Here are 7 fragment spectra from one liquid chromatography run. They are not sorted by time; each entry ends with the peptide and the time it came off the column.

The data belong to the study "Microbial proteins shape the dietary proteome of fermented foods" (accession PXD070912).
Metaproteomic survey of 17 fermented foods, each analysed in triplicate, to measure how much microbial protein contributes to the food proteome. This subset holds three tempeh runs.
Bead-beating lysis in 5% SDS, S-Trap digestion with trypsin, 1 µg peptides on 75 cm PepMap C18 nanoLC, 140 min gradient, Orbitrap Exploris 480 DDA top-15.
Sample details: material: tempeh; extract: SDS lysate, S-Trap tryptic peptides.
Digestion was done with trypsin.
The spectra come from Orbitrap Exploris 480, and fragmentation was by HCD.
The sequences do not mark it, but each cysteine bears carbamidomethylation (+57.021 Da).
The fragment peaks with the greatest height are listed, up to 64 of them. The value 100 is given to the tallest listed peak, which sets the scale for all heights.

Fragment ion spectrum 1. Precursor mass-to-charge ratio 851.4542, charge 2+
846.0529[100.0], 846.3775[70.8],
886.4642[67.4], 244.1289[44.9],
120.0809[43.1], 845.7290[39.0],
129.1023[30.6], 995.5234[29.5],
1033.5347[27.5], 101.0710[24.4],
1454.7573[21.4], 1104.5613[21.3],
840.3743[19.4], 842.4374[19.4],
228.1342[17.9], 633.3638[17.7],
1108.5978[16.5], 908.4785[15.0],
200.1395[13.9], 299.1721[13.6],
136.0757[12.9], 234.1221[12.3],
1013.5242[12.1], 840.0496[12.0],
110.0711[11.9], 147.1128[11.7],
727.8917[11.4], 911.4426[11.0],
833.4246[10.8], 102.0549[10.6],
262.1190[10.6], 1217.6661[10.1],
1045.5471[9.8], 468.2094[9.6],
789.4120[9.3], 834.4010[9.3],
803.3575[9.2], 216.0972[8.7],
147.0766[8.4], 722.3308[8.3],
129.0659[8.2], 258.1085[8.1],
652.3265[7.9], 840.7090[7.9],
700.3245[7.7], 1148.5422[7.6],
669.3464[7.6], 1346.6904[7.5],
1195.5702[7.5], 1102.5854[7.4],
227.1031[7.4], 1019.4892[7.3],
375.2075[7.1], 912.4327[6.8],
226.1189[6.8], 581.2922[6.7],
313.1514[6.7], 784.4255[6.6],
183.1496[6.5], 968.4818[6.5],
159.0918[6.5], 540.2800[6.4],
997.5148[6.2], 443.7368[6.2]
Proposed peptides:
1. QVQELAFPGSAQAVEK | good
Annotated peaks: 147.1128 = y1, 789.4120 = y8, 886.4642 = y9, 443.7368 = y9^2+, 1033.5347 = y10, 1104.5613 = y11, 1217.6661 = y12, 1346.6904 = y13, 228.1342 = b2, 669.3464 = b6, 129.1023 = y1-18, 468.2094 = b4-17, 581.2922 = b5-17, 652.3265 = b6-17, 101.0710 = a1, 200.1395 = a2, 842.4374 = precursor-18^2+, 216.0972 = internal GSA, 299.1721 = internal QAV, 313.1514 = internal PGSA, 102.0549 = immonium E, 120.0809 = immonium F
RT: 113.1 min

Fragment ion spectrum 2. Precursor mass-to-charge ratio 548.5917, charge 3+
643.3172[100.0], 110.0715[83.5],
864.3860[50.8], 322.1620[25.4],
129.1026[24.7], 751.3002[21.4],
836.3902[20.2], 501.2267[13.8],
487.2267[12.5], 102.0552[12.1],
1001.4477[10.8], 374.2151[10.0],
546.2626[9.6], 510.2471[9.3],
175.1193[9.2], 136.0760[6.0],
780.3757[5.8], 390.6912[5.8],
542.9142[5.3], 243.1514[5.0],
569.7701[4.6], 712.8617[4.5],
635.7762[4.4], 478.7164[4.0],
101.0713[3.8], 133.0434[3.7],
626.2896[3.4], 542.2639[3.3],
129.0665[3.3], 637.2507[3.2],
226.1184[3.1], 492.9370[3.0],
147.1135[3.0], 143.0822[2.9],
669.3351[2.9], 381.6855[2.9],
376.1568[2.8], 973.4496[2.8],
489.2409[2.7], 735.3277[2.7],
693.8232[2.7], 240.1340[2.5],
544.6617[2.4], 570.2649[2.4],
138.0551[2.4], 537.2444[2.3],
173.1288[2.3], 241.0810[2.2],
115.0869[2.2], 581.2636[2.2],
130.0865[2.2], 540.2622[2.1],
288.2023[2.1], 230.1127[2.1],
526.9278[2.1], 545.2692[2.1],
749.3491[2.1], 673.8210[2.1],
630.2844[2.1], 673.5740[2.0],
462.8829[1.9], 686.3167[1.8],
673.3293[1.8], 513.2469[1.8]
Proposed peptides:
1. DRDSYNLHPGDAQR | firm
Annotated peaks: 175.1193 = y1, 374.2151 = y3, 489.2409 = y4, 546.2626 = y5, 643.3172 = y6, 322.1620 = y6^2+, 780.3757 = y7, 390.6912 = y7^2+, 510.2471 = y13^3+, 751.3002 = b6, 376.1568 = b6^2+, 864.3860 = b7, 1001.4477 = b8, 501.2267 = b8^2+, 635.7762 = b11^2+, 735.3277 = b13^2+, 626.2896 = y6-17, 381.6855 = y7-18^2+, 836.3902 = a7, 973.4496 = a8, 542.9142 = precursor-17^3+, 101.0713 = immonium Q, 110.0715 = immonium H, 136.0760 = immonium Y
RT: 36.6 min

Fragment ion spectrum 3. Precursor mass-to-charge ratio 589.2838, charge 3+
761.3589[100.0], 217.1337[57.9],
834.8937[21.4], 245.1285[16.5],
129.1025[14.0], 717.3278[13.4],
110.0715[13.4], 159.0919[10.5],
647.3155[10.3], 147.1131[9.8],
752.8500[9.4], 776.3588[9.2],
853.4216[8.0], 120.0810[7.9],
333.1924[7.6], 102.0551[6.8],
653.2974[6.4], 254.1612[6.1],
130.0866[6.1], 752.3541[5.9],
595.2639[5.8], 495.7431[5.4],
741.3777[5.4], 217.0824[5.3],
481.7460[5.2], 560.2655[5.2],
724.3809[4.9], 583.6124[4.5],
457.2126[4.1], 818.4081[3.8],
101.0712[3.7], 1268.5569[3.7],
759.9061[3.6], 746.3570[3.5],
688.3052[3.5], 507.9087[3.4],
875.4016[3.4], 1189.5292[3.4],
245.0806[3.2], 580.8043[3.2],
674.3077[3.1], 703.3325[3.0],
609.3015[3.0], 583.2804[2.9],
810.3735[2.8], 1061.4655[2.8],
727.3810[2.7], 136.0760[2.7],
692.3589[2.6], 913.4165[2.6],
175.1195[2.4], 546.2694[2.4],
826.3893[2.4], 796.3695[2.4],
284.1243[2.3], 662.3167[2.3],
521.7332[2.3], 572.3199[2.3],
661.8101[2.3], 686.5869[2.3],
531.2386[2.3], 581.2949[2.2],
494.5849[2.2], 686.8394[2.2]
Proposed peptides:
1. PFPRPEEHEGEQWK | firm
Annotated peaks: 147.1131 = y1, 333.1924 = y2, 647.3155 = y5, 776.3588 = y6, 913.4165 = y7, 457.2126 = y7^2+, 521.7332 = y8^2+, 1268.5569 = y10, 761.3589 = y12^2+, 507.9087 = y12^3+, 834.8937 = y13^2+, 245.1285 = b2, 724.3809 = b6, 853.4216 = b7, 495.7431 = b8^2+, 560.2655 = b9^2+, 653.2974 = b11^2+, 717.3278 = b12^2+, 810.3735 = b13^2+, 129.1025 = y1-18, 130.0866 = y1-17, 752.3541 = y12-18^2+, 752.8500 = y12-17^2+, 217.1337 = a2, 583.2804 = precursor-18^3+, 583.6124 = precursor-17^3+, 254.1612 = internal PR, 609.3015 = internal PRPEE, 746.3570 = internal PRPEEH, 101.0712 = immonium Q, 102.0551 = immonium E, 110.0715 = immonium H, 120.0810 = immonium F, 159.0919 = immonium W
RT: 43.3 min

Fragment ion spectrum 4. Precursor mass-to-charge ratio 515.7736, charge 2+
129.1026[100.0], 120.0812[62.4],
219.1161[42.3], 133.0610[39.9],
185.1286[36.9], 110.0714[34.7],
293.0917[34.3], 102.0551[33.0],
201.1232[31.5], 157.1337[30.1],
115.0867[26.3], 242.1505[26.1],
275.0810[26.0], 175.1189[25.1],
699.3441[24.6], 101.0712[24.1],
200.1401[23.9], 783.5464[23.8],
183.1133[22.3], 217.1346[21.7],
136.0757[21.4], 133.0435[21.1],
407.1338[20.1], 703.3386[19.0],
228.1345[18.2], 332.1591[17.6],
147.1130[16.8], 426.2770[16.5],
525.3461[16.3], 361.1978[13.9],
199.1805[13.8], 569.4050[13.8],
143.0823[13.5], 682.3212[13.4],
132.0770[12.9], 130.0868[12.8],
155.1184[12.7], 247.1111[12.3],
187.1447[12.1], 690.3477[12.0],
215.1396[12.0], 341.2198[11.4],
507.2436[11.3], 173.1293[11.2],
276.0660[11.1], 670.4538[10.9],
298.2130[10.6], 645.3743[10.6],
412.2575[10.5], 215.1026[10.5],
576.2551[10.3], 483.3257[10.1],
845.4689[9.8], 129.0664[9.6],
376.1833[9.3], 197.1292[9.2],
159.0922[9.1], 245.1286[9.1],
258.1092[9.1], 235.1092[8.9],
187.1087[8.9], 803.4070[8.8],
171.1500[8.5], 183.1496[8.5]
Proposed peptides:
1. ALIQVVNCN | firm
Annotated peaks: 133.0610 = y1, 293.0917 = y2, 407.1338 = y3, 185.1286 = b2, 298.2130 = b3, 275.0810 = y2-18, 276.0660 = y2-17, 157.1337 = a2, 101.0712 = immonium Q, 133.0435 = immonium C(cam)
RT: 71.3 min

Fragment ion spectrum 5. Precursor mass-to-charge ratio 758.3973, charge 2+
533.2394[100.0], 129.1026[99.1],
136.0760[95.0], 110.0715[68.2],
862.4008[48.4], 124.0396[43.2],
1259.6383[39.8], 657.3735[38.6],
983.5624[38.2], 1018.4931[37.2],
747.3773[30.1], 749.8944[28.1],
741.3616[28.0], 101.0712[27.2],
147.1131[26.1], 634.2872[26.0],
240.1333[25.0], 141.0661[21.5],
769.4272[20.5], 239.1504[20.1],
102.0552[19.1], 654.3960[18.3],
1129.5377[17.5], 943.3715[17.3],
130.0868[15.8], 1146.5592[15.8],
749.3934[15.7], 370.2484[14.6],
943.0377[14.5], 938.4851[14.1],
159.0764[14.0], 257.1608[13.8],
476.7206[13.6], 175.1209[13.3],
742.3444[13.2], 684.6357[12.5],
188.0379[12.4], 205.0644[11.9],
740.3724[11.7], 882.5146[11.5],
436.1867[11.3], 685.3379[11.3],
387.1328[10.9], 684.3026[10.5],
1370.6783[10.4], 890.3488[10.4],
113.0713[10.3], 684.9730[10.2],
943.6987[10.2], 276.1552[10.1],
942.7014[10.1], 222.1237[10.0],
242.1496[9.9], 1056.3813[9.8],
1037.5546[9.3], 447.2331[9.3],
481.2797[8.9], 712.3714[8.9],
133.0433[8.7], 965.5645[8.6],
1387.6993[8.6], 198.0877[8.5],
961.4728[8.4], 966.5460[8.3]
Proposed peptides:
1. KQLQGVN[+0.9840]LTPCEK | firm
Annotated peaks: 147.1131 = y1, 276.1552 = y2, 436.1867 = y3, 533.2394 = y4, 634.2872 = y5, 747.3773 = y6, 862.4008 = y7, 961.4728 = y8, 1018.4931 = y9, 1146.5592 = y10, 1259.6383 = y11, 1387.6993 = y12, 257.1608 = b2, 370.2484 = b3, 654.3960 = b6, 769.4272 = b7, 882.5146 = b8, 983.5624 = b9, 685.3379 = b12^2+, 129.1026 = y1-18, 130.0868 = y1-17, 1129.5377 = y10-17, 1370.6783 = y12-17, 239.1504 = b2-18, 240.1333 = b2-17, 481.2797 = b4-17, 965.5645 = b9-18, 966.5460 = b9-17, 749.3934 = precursor-18^2+, 749.8944 = precursor-17^2+, 242.1496 = internal QL, 387.1328 = internal PCE, 101.0712 = immonium Q, 102.0552 = immonium E, 133.0433 = immonium C(cam)
RT: 44.7 min

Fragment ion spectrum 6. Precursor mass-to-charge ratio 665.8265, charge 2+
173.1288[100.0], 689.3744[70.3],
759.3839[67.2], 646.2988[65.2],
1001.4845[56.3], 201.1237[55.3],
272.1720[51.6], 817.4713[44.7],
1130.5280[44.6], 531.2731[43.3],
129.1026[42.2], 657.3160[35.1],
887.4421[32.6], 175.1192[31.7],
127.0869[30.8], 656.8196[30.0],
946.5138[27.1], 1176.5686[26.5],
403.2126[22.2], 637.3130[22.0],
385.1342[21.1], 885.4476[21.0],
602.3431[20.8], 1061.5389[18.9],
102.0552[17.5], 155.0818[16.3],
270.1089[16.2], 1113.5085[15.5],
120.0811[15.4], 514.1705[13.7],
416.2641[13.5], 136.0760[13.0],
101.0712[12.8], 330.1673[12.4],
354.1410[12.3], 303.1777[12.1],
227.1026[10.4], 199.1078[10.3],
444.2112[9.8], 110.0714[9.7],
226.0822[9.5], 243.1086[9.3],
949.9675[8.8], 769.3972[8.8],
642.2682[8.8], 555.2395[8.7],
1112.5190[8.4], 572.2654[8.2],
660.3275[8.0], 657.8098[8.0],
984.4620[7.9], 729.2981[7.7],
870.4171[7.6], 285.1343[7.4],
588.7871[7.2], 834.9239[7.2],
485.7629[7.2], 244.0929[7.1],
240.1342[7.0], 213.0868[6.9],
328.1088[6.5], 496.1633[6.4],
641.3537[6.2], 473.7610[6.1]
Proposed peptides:
1. GPDDEKSWLQR | firm
Annotated peaks: 175.1192 = y1, 303.1777 = y2, 416.2641 = y3, 602.3431 = y4, 689.3744 = y5, 817.4713 = y6, 946.5138 = y7, 473.7610 = y7^2+, 1061.5389 = y8, 531.2731 = y8^2+, 1176.5686 = y9, 588.7871 = y9^2+, 637.3130 = y10^2+, 155.0818 = b2, 270.1089 = b3, 385.1342 = b4, 642.2682 = b6, 729.2981 = b7, 496.1633 = b5-18, 127.0869 = a2, 656.8196 = precursor-18^2+, 657.3160 = precursor-17^2+, 101.0712 = immonium Q, 102.0552 = immonium E
RT: 60.4 min

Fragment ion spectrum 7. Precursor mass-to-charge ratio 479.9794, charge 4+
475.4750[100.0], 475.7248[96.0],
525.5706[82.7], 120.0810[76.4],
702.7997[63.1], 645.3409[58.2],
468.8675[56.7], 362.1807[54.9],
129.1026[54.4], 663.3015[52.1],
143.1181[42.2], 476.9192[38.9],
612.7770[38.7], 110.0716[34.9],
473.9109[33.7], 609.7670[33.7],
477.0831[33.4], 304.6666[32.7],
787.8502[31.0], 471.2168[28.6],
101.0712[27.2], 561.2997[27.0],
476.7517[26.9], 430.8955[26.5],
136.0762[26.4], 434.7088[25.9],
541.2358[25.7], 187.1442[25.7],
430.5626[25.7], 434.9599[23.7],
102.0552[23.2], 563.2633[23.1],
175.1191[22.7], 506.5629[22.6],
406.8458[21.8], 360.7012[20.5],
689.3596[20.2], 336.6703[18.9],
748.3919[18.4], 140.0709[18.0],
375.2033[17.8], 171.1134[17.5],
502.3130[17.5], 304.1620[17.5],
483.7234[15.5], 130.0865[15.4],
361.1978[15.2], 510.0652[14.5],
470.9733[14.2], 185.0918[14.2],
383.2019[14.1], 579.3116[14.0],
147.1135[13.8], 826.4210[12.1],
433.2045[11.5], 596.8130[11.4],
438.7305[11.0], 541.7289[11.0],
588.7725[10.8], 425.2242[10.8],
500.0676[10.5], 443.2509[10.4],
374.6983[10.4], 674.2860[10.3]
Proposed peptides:
1. QTLGLGEHDQDN[+0.9840]RRNY | good
2. QTLGLGEHDQDNRRN[+0.9840]Y | speculative
Annotated peaks under the best match: 304.6666 = y4^2+, 362.1807 = y5^2+, 483.7234 = y7^2+, 541.2358 = y8^2+, 609.7670 = y9^2+, 406.8458 = y9^3+, 674.2860 = y10^2+, 702.7997 = y11^2+, 468.8675 = y11^3+, 506.5629 = y12^3+, 787.8502 = y13^2+, 525.5706 = y13^3+, 563.2633 = y14^3+, 588.7725 = b11-18^2+, 101.0712 = a1, 475.4750 = precursor-18^4+, 475.7248 = precursor-17^4+, 143.1181 = internal LG-28, 171.1134 = internal LG, 102.0552 = immonium E, 110.0716 = immonium H, 136.0762 = immonium Y
RT: 41.7 min